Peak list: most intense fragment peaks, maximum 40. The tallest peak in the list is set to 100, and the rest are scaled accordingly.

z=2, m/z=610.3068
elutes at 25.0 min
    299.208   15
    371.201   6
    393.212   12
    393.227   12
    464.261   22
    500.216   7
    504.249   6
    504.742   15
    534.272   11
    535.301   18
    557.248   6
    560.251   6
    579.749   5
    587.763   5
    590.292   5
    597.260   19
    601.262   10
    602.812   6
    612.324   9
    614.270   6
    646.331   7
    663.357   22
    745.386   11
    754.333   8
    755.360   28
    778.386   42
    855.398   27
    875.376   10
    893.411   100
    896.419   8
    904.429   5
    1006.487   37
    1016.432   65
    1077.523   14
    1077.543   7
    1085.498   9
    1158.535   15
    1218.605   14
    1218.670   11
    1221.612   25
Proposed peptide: AAAIDDQAAFAR
Assignment confidence: confident
Formula: C52H82N16O18
Monoisotopic mass: 1218.5993 Da
Intensity explained: 42%
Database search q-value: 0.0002
Neutral mass: 1218.599 Da
Termini: one end was not made by the enzyme
Stretches of unproven order: F10-R12
Peak labels:
    299.208   15 "none"
    371.201   6 "none"
    393.212   12 "none"
    393.227   12 "y3"
    464.261   22 "y4"
    500.216   7 "none"
    504.249   6 "none"
    504.742   15 "none"
    534.272   11 "none"
    535.301   18 "y5"
    557.248   6 "b6"
    560.251   6 "none"
    579.749   5 "none"
    587.763   5 "none"
    590.292   5 "none"
    597.260   19 "none"
    601.262   10 "none"
    602.812   6 "none"
    612.324   9 "none"
    614.270   6 "none"
    646.331   7 "y6-NH3"
    663.357   22 "y6"
    745.386   11 "none"
    754.333   8 "none"
    755.360   28 "none"
    778.386   42 "y7"
    855.398   27 "none"
    875.376   10 "none"
    893.411   100 "y8"
    896.419   8 "none"
    904.429   5 "none"
    1006.487   37 "y9"
    1016.432   65 "none"
    1077.523   14 "y10"
    1077.543   7 "none"
    1085.498   9 "none"
    1158.535   15 "none"
    1218.605   14 "none"
    1218.670   11 "none"
    1221.612   25 "none"

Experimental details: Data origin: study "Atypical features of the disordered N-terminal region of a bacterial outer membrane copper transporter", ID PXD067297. The analysed material came from Caulobacter vibrioides NA1000. The sample: strain: NA1000; medium: PYE. The protease used was trypsin. Mass spectrometer: timsTOF Pro.